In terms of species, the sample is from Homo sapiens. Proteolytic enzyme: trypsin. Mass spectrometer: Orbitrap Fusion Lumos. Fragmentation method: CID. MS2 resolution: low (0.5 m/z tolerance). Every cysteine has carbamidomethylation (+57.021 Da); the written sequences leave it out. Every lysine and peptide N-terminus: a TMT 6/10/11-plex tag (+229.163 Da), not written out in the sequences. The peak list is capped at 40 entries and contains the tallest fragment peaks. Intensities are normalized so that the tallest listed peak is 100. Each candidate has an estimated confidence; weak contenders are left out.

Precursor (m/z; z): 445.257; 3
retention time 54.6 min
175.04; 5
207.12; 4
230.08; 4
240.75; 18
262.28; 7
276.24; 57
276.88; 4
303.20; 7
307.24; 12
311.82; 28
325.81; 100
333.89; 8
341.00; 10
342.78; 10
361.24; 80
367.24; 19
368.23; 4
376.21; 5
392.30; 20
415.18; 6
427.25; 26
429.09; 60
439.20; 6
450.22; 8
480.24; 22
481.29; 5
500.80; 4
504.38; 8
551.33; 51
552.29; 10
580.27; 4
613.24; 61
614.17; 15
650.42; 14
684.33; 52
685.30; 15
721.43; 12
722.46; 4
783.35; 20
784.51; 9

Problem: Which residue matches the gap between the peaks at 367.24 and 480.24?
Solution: gap=113.00; residue=leucine or isoleucine (L/I); residue mass=113.08

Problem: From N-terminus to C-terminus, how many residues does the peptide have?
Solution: Peptide length = 9 residues.

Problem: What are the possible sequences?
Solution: HLAVAYFQR (99%)

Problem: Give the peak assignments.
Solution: 175.04 is y1+; 303.20 is y2+; 450.22 is y3+; 613.24 is y4+; 307.24 is y4++; 684.33 is y5+; 342.78 is y5++; 783.35 is y6+; 392.30 is y6++; 367.24 is b1+; 480.24 is b2+; 240.75 is b2++; 551.33 is b3+; 276.24 is b3++; 650.42 is b4+; 325.81 is b4++; 721.43 is b5+; 361.24 is b5++; 580.27 is b8++; 439.20 is p-H2O+++; 368.23 is b1+ M+1; 481.29 is b2+ M+1; 552.29 is b3+ M+1; 614.17 is y4+ M+1; 685.30 is y5+ M+1; 722.46 is b5+ M+1; 784.51 is y6+ M+1

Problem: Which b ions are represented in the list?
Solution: b1, b2, b3, b4, b5 and b8.

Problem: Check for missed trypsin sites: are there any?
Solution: No missed cleavages.

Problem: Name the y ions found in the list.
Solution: y1, y2, y3, y4, y5 and y6.